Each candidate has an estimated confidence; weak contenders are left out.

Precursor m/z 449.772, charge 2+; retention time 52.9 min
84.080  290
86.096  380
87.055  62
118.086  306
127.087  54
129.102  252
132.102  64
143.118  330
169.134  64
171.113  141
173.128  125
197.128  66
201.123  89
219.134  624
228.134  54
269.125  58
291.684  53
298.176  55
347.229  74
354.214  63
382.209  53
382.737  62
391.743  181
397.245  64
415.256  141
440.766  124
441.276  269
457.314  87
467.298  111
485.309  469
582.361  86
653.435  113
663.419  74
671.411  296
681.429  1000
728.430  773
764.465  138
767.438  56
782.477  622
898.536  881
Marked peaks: 132.102 -> y1 +I, 219.134 -> y2 +S, 347.229 -> y3 +K, 671.411 -> y6 +PNI, 728.430 -> y7 +G, 171.113 -> b2 +GL, 228.134 -> b3 +G, 767.438 -> b8, 201.123 -> y2-H2O, 143.118 -> a2, 440.766 -> precursor-H2O(2+), 898.536 -> precursor, 269.125 -> int GPN, 382.209 -> int LGPN, 84.080 -> imm(K-NH3), 86.096 -> imm(L/I), 87.055 -> imm(N)
Interpretation: GLGPNIKSI [99%]
Modified residues: none; Formula: C40H71N11O12; Share of listed intensity explained: 49%; Bonds covered: 5 of 8; Species: Homo sapiens

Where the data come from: Species sampled: Homo sapiens. HLA-I complexes from SK-N-MC/HLA-A*02:01 cells were immunoprecipitated (bb7.2 then w6/32) and acid-eluted. Peptides were fractionated on monolithic C18 RP-HPLC into pools, then analysed label-free on an Orbitrap Fusion. Experimental condition: run type: fraction series; strain: SK-N-MC expressing HLA-A*02:01; material: cells; health: Ewing sarcoma; treatment: untreated; extract: HLA class I peptides (bb7.2 immunoprecipitation); fraction: 9. Protease treatment was omitted before the peptides were measured. These spectra were measured on Orbitrap Fusion.